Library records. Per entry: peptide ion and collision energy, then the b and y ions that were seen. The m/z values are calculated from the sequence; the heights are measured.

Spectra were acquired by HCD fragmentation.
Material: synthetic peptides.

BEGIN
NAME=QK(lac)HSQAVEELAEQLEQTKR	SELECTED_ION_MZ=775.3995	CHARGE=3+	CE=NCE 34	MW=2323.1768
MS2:
175.119/1000 "y1"
1102.585/560 "y9"
1031.548/521 "y8"
774.447/448 "y6"
661.363/322 "y5"
902.505/293 "y7"
532.320/229 "y4"
555.265/182 "b9²⁺"
851.437/156 "b7"
329.182/138 "b2"
1215.669/133 "y10"
980.480/116 "b8"
752.369/114 "b6"
1473.754/109 "y12"
466.241/100 "b3"
END

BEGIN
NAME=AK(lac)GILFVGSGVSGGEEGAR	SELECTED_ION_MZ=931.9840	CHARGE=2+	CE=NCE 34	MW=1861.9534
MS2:
1062.481/1000 "y12"
329.182/634 "b3"
1161.549/529 "y13"
1308.618/511 "y14"
1421.702/417 "y15"
272.160/348 "b2"
175.119/222 "y1"
442.266/187 "b4"
1005.460/180 "y11"
918.428/168 "y10"
762.338/166 "y8"
1591.807/145 "y17"
303.178/128 "y3"
675.306/79 "y7"
432.220/78 "y4"
555.350/66 "b5"
861.406/55 "y9"
702.419/37 "b6"
618.284/32 "y6"
1534.786/31 "y16"
561.263/15 "y5"
END

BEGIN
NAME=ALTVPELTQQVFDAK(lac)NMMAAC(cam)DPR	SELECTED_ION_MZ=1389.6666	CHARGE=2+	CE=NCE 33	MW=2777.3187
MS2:
272.172/1000 "y2"
175.119/162 "y1"
286.176/100 "b3"
185.128/71 "b2"
END

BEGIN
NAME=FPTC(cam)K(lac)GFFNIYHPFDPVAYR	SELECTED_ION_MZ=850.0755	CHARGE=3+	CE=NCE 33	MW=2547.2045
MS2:
605.341/1000 "y5"
964.489/850 "y8"
1101.548/206 "y9"
175.119/201 "y1"
1264.611/161 "y10"
921.952/153 "y15²⁺"
245.128/119 "b2"
1022.010/88 "y16²⁺"
720.367/76 "y6"
819.907/65 "y13²⁺"
867.436/63 "y7"
551.277/52 "y9²⁺"
482.748/50 "y8²⁺"
763.344/45 "b6"
346.176/40 "b3"
409.219/37 "y3"
1377.695/28 "y11"
338.182/25 "y2"
893.441/20 "y14²⁺"
END

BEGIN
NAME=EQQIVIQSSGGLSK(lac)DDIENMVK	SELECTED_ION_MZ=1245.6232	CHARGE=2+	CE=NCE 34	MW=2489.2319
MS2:
386.167/1000 "b3"
499.251/609 "b4"
1651.784/420 "y15"
598.320/411 "b5"
258.108/367 "b2"
1250.593/362 "y10"
620.307/309 "y5"
1477.720/299 "y13"
733.391/292 "y6"
491.265/285 "y4"
848.418/280 "y7"
963.445/276 "y8"
1564.752/246 "y14"
1892.927/220 "y17"
1163.561/157 "y9"
1779.843/150 "y16"
1420.699/130 "y12"
147.113/115 "y1"
711.404/109 "b6"
1991.995/101 "y18"
377.222/94 "y3"
246.181/82 "y2"
1363.677/73 "y11"
END

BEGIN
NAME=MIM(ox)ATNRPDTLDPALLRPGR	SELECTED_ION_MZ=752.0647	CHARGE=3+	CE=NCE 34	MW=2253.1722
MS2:
440.280/1000 "y8²⁺"
1375.634/101 "b12"
329.193/47 "y3"
879.552/40 "y8"
175.119/37 "y1"
604.859/30 "y11²⁺"
245.132/21 "b2"
1005.531/17 "y18²⁺"
710.899/17 "y13²⁺"
1046.476/16 "b9"
392.167/14 "b3"
932.013/13 "y17²⁺"
896.495/9 "y16²⁺"
598.378/9 "y5"
782.500/8 "y7"
711.462/7 "y6"
994.579/6 "y9"
356.235/6 "y6²⁺"
834.396/6 "b7"
497.793/6 "y9²⁺"
485.294/5 "y4"
391.753/5 "y7²⁺"
299.693/5 "y5²⁺"
243.151/3 "y4²⁺"
END

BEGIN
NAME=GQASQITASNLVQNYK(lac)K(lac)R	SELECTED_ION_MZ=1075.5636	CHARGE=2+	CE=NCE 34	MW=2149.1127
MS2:
1565.828/1000 "y12"
1393.743/609 "y10"
980.516/591 "y6"
1464.781/528 "y11"
1079.584/363 "y7"
175.119/361 "y1"
1306.711/327 "y9"
186.087/298 "b2"
852.457/253 "y5"
1678.912/234 "y13"
1192.668/218 "y8"
257.124/194 "b3"
575.351/164 "y3"
472.215/160 "b5"
738.414/147 "y4"
375.235/122 "y2"
585.299/74 "b6"
344.156/72 "b4"
END

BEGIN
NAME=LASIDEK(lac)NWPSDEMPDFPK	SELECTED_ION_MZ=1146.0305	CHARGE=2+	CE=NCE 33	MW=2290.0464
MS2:
1162.509/1000 "y10"
603.314/841 "y5"
1072.978/818 "b18²⁺"
147.113/578 "y1"
565.280/445 "b9²⁺"
244.166/279 "y2"
1065.456/258 "y9"
734.354/220 "y6"
391.234/216 "y3"
1348.588/198 "y11"
1462.631/168 "y12"
185.128/163 "b2"
272.160/159 "b3"
1024.451/147 "b17²⁺"
953.912/145 "y15²⁺"
863.397/126 "y7"
END

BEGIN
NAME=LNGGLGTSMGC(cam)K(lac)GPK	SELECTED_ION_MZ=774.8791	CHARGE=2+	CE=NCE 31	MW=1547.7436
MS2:
244.166/1000 "y2"
147.113/310 "y1"
228.134/300 "b2"
301.187/148 "y3"
1094.497/122 "y10"
718.355/110 "y6"
285.156/86 "b3"
342.177/81 "b4"
1264.602/39 "y12"
501.303/38 "y4"
1321.624/34 "y13"
624.789/13 "b12²⁺"
1305.593/5 "b13"
849.396/3 "y7"
547.752/3 "y10²⁺"
END

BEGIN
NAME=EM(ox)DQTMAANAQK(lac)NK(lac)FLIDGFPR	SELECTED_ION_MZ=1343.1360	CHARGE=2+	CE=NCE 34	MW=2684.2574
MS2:
476.262/1000 "y4"
591.289/478 "y5"
272.172/278 "y2"
964.525/238 "y8"
1278.684/226 "y10"
704.373/205 "y6"
1478.800/194 "y11"
817.457/182 "y7"
1791.939/166 "y14"
175.119/131 "y1"
1164.641/114 "y9"
1862.976/107 "y15"
1677.896/103 "y13"
1606.859/89 "y12"
277.085/77 "b2"
END

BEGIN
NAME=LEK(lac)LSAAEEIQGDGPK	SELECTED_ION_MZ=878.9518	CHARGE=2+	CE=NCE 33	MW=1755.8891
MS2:
1114.537/1000 "y11"
1043.500/745 "y10"
1043.526/745 "b9"
1314.654/664 "y13"
443.250/661 "b3"
243.134/298 "b2"
473.235/199 "y5"
1201.570/190 "y12"
301.187/151 "y3"
147.113/133 "y1"
244.166/120 "y2"
843.421/93 "y8"
714.378/84 "y7"
972.463/72 "y9"
END

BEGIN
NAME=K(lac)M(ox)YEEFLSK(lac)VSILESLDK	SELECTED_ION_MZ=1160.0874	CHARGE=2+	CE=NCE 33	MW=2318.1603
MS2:
348.159/1000 "b2"
904.499/849 "y8"
1290.715/808 "y11"
462.256/639 "y4"
704.383/614 "y6"
1003.567/485 "y9"
1403.799/384 "y12"
511.222/368 "b3"
262.140/364 "y2"
591.298/359 "y5"
1203.683/321 "y10"
1550.868/286 "y13"
147.113/255 "y1"
640.265/254 "b4"
817.467/213 "y7"
769.307/169 "b5"
1679.910/160 "y14"
916.376/143 "b6"
375.224/125 "y3"
1972.016/112 "y16"
1029.460/82 "b7"
1808.953/61 "y15"
1316.608/47 "b9"
1116.492/42 "b8"
END

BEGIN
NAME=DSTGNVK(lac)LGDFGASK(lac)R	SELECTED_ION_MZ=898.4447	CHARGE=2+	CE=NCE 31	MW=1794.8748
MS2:
462.267/1000 "y3"
661.359/820 "y11²⁺"
175.119/627 "y1"
590.326/597 "y5"
375.235/317 "y2"
1222.643/268 "y10"
203.066/251 "b2"
909.442/236 "y8"
574.247/178 "b6"
737.394/152 "y6"
1022.527/131 "y9"
1321.711/47 "y11"
475.178/43 "b5"
361.135/42 "b4"
852.421/15 "y7"
774.363/14 "b7"
END

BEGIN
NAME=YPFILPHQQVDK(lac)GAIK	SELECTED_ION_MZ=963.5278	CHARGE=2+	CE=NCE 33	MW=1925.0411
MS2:
1292.696/1000 "y11"
408.192/436 "b3"
261.123/297 "b2"
521.276/267 "b4"
588.372/196 "y5"
703.394/193 "y12²⁺"
703.398/193 "y6"
1405.780/178 "y12"
1195.643/143 "y10"
1058.584/141 "y9"
646.852/134 "y11²⁺"
598.325/122 "y10²⁺"
260.197/111 "y2"
930.525/108 "y8"
388.255/107 "y4"
147.113/101 "y1"
634.360/97 "b5"
802.467/79 "y7"
1338.684/57 "b11"
1666.859/45 "b14"
881.996/42 "y15²⁺"
331.234/40 "y3"
1665.932/36 "y14"
1518.864/36 "y13"
1223.657/31 "b10"
798.414/23 "b13²⁺"
868.472/23 "b7"
996.530/19 "b8"
1538.800/16 "b12"
END